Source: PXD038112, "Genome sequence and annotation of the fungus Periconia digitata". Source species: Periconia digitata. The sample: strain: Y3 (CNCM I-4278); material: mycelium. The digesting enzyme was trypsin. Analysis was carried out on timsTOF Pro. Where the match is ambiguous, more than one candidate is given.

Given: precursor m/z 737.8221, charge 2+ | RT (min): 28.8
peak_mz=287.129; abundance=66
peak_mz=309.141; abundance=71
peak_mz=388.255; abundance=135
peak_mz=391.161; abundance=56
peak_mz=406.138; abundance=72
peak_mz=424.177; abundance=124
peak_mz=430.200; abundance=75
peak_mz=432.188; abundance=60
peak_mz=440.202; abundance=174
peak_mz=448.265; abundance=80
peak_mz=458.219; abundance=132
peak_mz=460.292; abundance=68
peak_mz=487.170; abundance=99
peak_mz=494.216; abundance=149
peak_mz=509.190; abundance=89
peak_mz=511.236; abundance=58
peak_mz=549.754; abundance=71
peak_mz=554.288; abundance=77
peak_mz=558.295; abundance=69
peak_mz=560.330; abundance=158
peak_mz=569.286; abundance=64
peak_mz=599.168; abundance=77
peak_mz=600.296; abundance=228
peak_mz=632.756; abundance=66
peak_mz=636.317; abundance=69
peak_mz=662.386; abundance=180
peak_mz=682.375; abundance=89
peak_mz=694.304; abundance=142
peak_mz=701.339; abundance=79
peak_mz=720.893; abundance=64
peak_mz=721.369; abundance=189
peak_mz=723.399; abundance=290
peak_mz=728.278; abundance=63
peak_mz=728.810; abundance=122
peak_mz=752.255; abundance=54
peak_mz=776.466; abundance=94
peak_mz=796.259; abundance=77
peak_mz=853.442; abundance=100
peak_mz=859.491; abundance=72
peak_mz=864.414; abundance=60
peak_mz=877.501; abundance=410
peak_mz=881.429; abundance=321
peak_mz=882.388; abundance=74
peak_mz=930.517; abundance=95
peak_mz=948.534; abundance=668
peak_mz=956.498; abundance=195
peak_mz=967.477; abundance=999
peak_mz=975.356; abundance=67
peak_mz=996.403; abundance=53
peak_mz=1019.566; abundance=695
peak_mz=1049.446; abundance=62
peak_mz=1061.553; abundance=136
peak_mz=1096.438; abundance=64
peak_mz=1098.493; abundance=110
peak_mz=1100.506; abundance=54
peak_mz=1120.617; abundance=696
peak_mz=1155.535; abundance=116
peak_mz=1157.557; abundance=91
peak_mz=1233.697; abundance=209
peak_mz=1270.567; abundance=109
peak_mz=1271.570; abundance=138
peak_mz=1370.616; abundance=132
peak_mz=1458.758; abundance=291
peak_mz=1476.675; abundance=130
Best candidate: GFDGMDEYTALQK (near certain)
Mods: none
Elemental formula: C64H95N15O23S
Calculated mass: 1473.6446 Da
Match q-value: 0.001
Protein: Plasma membrane ATPase (PDIGIT_LOCUS4221, A0A9W4U9B9)
Identified fragments: y3 +LQK 388.26, y5 +TA 560.33, y6 +Y 723.40, y8 +DE 967.48, y9 +M 1098.49, y9^2 549.75, y10 +G 1155.54, y11 +D 1270.57, b7 752.26, precursor-H2O^2 728.81, DEYT internal 509.19, y11 isotope 1271.57